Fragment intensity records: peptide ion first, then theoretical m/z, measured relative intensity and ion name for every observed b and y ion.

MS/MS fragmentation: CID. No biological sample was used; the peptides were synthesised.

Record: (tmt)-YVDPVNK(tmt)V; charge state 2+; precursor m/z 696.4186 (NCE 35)
(393.234,12)[b1] (475.344,3)[y2] (492.302,8)[b2] (589.387,7)[y3] (607.329,100)[b3]
(637.879,7)[b7 2+] (785.508,100)[y5] (803.450,3)[b5] (900.535,10)[y6] (917.493,2)[b6]
(999.604,8)[y7]

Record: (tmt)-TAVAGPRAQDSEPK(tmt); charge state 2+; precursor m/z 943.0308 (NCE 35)
(331.218,3)[b1] (376.276,7)[y1] (402.255,6)[b2] (473.328,72)[y2] (477.290,1)[b8 2+]
(501.323,10)[b3] (502.267,4)[y7 2+] (572.361,9)[b4] (580.317,2)[y8 2+] (598.833,14)[b10 2+]
(602.371,2)[y3] (628.843,2)[y9 2+] (629.382,6)[b5] (642.349,2)[b11 2+] (657.354,3)[y10 2+]
(689.403,66)[y4] (692.873,5)[y11 2+] (706.870,11)[b12 2+] (726.435,5)[b6] (742.407,5)[y12 2+]
(755.397,2)[b13 2+] (777.925,17)[y13 2+] (804.430,3)[y5] (882.536,5)[b7] (953.573,1)[b8]
(1003.526,5)[y7] (1081.632,4)[b9] (1196.658,100)[b10] (1256.680,3)[y9] (1283.691,3)[b11]
(1313.701,4)[y10] (1384.738,12)[y11] (1412.733,41)[b12] (1483.807,2)[y12] (1509.786,1)[b13]
(1554.844,2)[y13]

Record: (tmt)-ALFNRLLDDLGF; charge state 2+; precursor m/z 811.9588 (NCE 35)
(301.207,3)[b1] (414.291,5)[b2] (472.798,5)[b6 2+] (529.340,17)[b7 2+] (561.360,3)[b3]
(566.246,2)[y5] (586.853,100)[b8 2+] (644.367,62)[b9 2+] (661.859,1)[y11 2+] (675.403,3)[b4]
(679.330,7)[y6] (700.909,12)[b10 2+] (729.419,33)[b11 2+] (792.414,2)[y7] (831.504,2)[b5]
(944.588,2)[b6] (948.515,1)[y8] (1057.672,6)[b7] (1062.558,2)[y9] (1172.699,2)[b8]
(1209.626,3)[y10] (1322.710,2)[y11]

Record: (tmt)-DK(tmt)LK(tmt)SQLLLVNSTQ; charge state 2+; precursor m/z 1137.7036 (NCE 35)
(345.197,5)[b1] (548.267,1)[y5] (661.352,1)[y6] (702.455,10)[b2] (750.990,35)[b7 2+]
(807.531,52)[b8 2+] (815.539,3)[b3] (864.074,100)[b9 2+] (913.608,71)[b10 2+] (965.609,19)[y13 2+]
(970.629,61)[b11 2+] (1014.145,19)[b12 2+] (1015.578,1)[y9] (1064.669,15)[b13 2+] (1102.610,1)[y10]
(1172.797,6)[b4] (1259.829,2)[b5] (1387.888,5)[b6] (1459.868,2)[y11] (1500.972,6)[b7]
(1572.952,2)[y12] (1614.056,7)[b8] (1727.140,4)[b9] (1826.208,3)[b10] (1930.210,2)[y13]

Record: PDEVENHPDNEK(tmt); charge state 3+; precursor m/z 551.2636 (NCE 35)
(213.087,16)[b2] (310.184,2)[y3 2+] (342.130,16)[b3] (376.276,13)[y1] (411.175,6)[b7 2+]
(416.224,70)[y5 2+] (441.198,12)[b4] (459.701,3)[b8 2+] (484.754,14)[y6 2+] (505.318,13)[y2]
(517.215,16)[b9 2+] (541.775,53)[y7 2+] (570.241,6)[b5] (574.236,3)[b10 2+] (606.296,46)[y8 2+]
(619.361,22)[y3] (638.757,4)[b11 2+] (655.831,53)[y9 2+] (684.284,4)[b6] (720.352,100)[y10 2+]
(734.388,7)[y4] (777.865,100)[y11 2+] (821.342,23)[b7] (831.441,24)[y5]